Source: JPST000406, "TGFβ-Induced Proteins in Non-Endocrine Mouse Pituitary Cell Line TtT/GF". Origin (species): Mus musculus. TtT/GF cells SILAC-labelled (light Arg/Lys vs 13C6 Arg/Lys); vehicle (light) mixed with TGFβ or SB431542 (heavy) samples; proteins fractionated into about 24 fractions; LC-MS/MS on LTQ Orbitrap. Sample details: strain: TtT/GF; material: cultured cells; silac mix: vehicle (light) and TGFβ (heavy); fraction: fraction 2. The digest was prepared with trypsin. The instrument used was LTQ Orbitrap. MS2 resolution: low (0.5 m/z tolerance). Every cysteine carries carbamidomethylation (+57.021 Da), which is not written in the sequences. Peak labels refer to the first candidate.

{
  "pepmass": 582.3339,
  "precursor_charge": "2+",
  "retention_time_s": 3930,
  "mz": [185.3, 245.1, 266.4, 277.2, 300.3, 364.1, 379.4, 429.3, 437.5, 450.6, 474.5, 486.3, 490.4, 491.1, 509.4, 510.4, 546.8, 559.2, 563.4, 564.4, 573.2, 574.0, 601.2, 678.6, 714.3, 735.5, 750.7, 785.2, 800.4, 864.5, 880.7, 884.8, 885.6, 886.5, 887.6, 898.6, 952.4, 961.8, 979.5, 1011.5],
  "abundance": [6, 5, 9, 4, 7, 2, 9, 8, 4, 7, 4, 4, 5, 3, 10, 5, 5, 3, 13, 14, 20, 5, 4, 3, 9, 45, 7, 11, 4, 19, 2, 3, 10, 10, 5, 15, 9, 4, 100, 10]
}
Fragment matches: 266.4 y2+ +LK[+6.0201], 379.4 y3+ +L, 450.6 y4+ +A, 563.4 y5+ +I, 678.6 y6+ +D, 735.5 y7+ +G, 864.5 y8+ +E, 979.5 y9+ +D, 490.4 y9++, 546.8 y10++ +L, 185.3 b2+ +AL, 300.3 b3+ +D, 429.3 b4+ +E, 486.3 b5+ +G, 601.2 b6+ +D, 714.3 b7+ +I, 785.2 b8+ +A, 898.6 b9+ +L, 1011.5 b10+ +L
Plausible peptides:
* ALDEGDIALLK[+6.0201] - secure, 99%
PTMs: a heavy SILAC label on K11
Chemical formula: C45[13C]6H88N12O18
Error: -0.7 ppm
Bond coverage: 10 of 10
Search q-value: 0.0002
Protein: 26S proteasome regulatory subunit 7 (Psmc2, P46471)
Residues: 24-34
Species: Mus musculus
Order not shown by the fragments: none